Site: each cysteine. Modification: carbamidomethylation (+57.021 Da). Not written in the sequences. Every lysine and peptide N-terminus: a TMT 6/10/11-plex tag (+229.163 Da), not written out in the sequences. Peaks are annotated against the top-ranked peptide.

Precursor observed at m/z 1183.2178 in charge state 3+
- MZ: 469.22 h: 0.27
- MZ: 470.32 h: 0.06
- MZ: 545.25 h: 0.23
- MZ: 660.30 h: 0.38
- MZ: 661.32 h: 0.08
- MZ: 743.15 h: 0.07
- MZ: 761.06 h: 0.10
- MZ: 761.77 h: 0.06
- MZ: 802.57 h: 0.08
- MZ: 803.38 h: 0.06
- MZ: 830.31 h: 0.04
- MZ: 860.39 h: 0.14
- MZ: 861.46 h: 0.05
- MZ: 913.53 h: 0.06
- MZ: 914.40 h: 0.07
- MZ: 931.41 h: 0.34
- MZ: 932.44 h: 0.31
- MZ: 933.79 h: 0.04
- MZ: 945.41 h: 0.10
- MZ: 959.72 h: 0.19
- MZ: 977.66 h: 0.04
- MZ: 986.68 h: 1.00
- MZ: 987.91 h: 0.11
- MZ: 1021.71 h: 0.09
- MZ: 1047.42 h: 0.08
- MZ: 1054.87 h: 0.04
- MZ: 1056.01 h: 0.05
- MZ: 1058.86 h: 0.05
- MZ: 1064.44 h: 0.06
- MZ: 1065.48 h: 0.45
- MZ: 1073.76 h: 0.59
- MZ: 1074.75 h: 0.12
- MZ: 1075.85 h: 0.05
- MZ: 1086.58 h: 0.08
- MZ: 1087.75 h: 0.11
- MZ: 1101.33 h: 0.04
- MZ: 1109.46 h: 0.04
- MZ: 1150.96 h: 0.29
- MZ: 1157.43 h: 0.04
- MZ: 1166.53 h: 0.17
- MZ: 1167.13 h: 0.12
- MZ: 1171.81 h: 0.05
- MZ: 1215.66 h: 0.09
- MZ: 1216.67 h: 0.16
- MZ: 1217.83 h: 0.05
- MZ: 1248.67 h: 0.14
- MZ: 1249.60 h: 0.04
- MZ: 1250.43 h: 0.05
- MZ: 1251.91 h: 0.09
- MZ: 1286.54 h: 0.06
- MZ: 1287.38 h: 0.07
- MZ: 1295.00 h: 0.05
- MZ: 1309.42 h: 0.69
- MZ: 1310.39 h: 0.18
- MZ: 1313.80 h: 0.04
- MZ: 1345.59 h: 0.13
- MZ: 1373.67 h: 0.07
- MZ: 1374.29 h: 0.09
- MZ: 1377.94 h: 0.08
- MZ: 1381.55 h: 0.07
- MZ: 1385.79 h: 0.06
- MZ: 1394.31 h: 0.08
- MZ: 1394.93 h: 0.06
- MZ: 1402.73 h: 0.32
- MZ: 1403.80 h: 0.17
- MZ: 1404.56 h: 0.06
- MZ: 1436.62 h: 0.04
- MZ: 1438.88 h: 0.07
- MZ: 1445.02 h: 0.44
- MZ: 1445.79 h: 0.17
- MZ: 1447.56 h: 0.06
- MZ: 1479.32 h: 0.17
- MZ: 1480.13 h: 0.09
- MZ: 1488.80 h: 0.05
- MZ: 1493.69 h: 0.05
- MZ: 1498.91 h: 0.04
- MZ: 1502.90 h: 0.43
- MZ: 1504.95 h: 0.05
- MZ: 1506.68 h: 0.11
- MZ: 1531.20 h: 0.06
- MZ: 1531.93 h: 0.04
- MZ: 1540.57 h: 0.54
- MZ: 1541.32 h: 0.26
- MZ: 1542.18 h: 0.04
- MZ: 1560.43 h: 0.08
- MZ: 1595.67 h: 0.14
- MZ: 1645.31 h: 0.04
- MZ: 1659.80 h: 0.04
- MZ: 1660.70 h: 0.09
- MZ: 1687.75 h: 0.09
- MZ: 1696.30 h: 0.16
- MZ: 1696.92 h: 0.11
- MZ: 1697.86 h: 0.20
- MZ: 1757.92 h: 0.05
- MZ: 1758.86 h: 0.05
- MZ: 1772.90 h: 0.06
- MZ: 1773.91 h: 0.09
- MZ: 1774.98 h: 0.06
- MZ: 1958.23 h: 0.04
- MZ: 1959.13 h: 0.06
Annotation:
* 1309.42 = b21²⁺
* 1073.76 = y17²⁺
* 1540.57 = b25²⁺
* 1445.02 = y24²⁺
* 660.30 = b4
* 931.41 = y7
* 1402.73 = b11
* 1150.96 = b18²⁺
* 469.22 = y3
* 545.25 = b3
* 959.72 = b7
* 1403.80 = b11 iso1
* 1166.53 = y19²⁺
* 1216.67 = b9
* 1248.67 = y10
* 1595.67 = y27²⁺
* 860.39 = b6
* 1506.68 = y12
* 1087.75 = b8
* 945.41 = y15²⁺
* 1251.91 = b20²⁺
* 1021.71 = b16²⁺
* 1687.75 = b27²⁺
* 802.57 = y6
* 1394.31 = y23²⁺
* 661.32 = b4 iso1
* 1373.67 = b22²⁺
* 914.40 = y7-NH3
* 913.53 = y7-H2O
* 470.32 = y3 iso1
* 1772.90 = b14
* 861.46 = b6 iso1
* 1217.83 = b9 iso1
* 1249.60 = y10 iso1
* 1659.80 = b13
Assignment: EADDTVVQEADQEIIREEAMDEFADFFR
Posterior probability: 99%
PTMs: only the fixed ones; Chemical formula: C150[13C]4H232N37[15N]O56S; Monoisotopic mass: 3546.6300 Da; Protein's organism: Paratrimastix pyriformis; Precursor neutral mass: 3546.632 Da; Residues whose order the peaks leave open: A2-D3, A10-D11, Q12-E13, I15-R16, A19-M20, F23-D25

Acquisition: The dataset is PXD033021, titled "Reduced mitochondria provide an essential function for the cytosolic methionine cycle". The biological material was derived from Paratrimastix pyriformis. The sample: material: cells; tmt channels: differential centrifugation subcellular fractions (LOPIT). Digestion protease: trypsin. Mass spectrometer: Orbitrap Fusion. Fragmentation method: CID. Fragment tolerance: 0.5 m/z.